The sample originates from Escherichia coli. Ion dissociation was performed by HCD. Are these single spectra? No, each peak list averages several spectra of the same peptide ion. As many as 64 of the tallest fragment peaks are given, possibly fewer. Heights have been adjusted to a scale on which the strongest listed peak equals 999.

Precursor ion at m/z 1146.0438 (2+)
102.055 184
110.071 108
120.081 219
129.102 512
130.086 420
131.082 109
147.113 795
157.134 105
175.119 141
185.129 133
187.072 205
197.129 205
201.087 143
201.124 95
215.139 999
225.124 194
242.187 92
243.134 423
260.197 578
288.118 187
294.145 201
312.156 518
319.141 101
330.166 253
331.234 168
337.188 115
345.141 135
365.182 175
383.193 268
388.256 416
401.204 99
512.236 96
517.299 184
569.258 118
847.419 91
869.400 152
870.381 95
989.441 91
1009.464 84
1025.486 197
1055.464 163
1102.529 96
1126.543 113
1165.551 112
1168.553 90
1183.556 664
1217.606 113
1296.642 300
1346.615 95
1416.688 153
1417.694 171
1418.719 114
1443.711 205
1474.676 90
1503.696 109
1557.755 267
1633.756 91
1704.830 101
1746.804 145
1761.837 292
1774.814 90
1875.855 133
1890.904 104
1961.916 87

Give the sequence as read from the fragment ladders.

Converting the precursor at m/z 1146.0438 (2+) to neutral mass gives 2290.073 Da.

y ladder from the C-terminus, baseline water + proton = 19.018:
y1 147.113: +128.095 = K
y2 260.197: +113.084 = L/I
y3 331.234: +71.037 = A
y4 388.256: +57.022 = G
y5 517.299: +129.043 = E
y 869.400: +352.101 = a gap of unknown composition
y 1025.486: +156.086 = tentatively R, or G + V, order unknown
y 1126.543: +101.057 = T
y 1183.556: +57.013 = G
y 1296.642: +113.086 = L/I
y 1443.711: +147.069 = F
y 1557.755: +114.044 = N
y 1704.830: +147.075 = F
y 1761.837: +57.007 = G
y 1961.916: +200.079 = tentatively A + E, or C + P, order unknown
Mass difference, last y ion to MH+: 329.16 = a gap of unknown composition

The b ladder begins at 1.007 (a proton) and is read from the N-terminus:
b2 243.134: +242.127 = tentatively E + L/I, or K + N, order unknown
b3 330.166: +87.032 = S
b4 401.204: +71.038 = A
b 1165.551: +764.347 = a gap of unknown composition

Joining the ladders at b 401.204 and y 1761.837: 129.05 = E

Partial sequence: {242.127}SAEGFNFLGT{156.086}{352.101}EGALK. Any L could be I.

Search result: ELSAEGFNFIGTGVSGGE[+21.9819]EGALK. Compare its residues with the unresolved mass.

- EL: calculated 242.127, observed 242.127
- GV: calculated 156.090, observed 156.086
- SGGE[+21.9819]: calculated 352.099, observed 352.101
The peptide's calculated mass is 2290.073 Da.

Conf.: 99%
Fragment matches: y1 = 147.113; y2 = 260.197; y3 = 331.234; y4 = 388.256; y5 = 517.299; y9 = 869.400; y11 = 1025.486; y12 = 1126.543; y13 = 1183.556; y14 = 1296.642; y15 = 1443.711; y16 = 1557.755; y17 = 1704.830; y18 = 1761.837; y19 = 1890.904; y20 = 1961.916; b2 = 243.134; b3 = 330.166; b4 = 401.204; b11 = 1165.551; y1-H2O = 129.102; y1-NH3 = 130.086; y2-H2O = 242.187; b2-H2O = 225.124; b3-H2O = 312.156; b4-H2O = 383.193; b5-H2O = 512.236; b6-H2O = 569.258; a1 = 102.055; a2 = 215.139; internal-AL-CO = 157.134; internal-AL = 185.129; internal-EG = 187.072; internal-AE = 201.087; internal-LS = 201.124; internal-SAE = 288.118; internal-GFN = 319.141; internal-SAEG = 345.141; imm F = 120.081